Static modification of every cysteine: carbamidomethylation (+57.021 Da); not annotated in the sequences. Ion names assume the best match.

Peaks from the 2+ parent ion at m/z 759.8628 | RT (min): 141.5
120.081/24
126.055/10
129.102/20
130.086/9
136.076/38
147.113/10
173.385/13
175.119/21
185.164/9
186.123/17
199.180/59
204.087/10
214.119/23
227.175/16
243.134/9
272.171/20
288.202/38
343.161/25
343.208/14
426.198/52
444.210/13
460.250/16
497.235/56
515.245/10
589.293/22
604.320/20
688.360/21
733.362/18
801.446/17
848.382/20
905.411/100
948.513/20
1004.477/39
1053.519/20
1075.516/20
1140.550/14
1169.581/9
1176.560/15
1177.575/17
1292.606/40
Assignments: {"175.119": "y1", "272.171": "y2", "343.208": "y3", "604.320": "y6", "733.362": "y7", "848.382": "y8", "905.411": "y9", "1004.477": "y10", "1075.516": "y11", "1176.560": "y12", "214.119": "b2", "343.161": "b3", "444.210": "b4", "515.245": "b5", "426.198": "b4-18", "497.235": "b5-18", "186.123": "a2", "243.134": "int(LE)", "120.081": "imm(F)"}
Assignment: [Carbamyl]-GLETAVGDEGGFAPR (fairly confident, 85%)
Calculated monoisotopic mass: 1517.7110 Da; Precursor mass error: +0.0 ppm; Bonds covered: 11 of 14; Neutral mass: 1517.711 Da; Order taken from the database: G1-L2, G10-F12

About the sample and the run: The sample: organism: human gut microbiota; material: fecal microbes (stool). The sample was digested using trypsin. Run on Orbitrap Fusion, fragmented with HCD.